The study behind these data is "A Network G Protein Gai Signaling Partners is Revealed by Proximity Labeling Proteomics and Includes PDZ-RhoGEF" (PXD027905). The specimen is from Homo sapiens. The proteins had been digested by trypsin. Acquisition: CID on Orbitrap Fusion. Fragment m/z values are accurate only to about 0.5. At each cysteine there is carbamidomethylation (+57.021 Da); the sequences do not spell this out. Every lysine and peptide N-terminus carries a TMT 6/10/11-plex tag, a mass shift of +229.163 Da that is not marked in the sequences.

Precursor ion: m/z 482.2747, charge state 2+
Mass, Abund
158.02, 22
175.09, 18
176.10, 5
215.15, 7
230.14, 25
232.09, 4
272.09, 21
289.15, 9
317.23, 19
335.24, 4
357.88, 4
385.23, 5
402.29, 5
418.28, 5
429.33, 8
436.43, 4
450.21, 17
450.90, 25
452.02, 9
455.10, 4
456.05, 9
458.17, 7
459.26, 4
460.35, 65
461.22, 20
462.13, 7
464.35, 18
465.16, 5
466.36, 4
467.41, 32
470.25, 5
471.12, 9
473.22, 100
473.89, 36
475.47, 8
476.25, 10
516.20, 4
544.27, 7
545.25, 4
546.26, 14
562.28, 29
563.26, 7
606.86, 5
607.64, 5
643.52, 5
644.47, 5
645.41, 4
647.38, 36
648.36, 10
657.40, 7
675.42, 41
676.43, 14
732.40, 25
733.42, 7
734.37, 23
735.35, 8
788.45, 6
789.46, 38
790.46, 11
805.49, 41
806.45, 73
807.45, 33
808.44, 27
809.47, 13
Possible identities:
1. STGSLGGR (99%)
Modifications: only the fixed ones
Formula: C36[13C]4H71N12[15N]O14
Monoisotopic mass: 962.5348 Da
Intensity explained: 43%
Backbone bonds with an ion: 6 of 7
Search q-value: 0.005
Residues the ladder does not order: G3-S4
Interpreted peaks:
  158.02 y1-NH3+
  175.09 y1+
  215.15 y2-NH3+
  232.09 y2+
  272.09 y3-NH3+
  289.15 y3+
  317.23 b1+
  385.23 y4-NH3+
  402.29 y4+
  418.28 b2+
  473.22 prec-H2O++
  544.27 b4-H2O+
  546.26 y6+
  562.28 b4+
  563.26 b4+ isotope
  647.38 y7+
  648.36 y7+ isotope
  657.40 b5-H2O+
  675.42 b5+
  676.43 b5+ isotope
  732.40 b6+
  733.42 b6+ isotope
  789.46 b7+
  790.46 b7+ isotope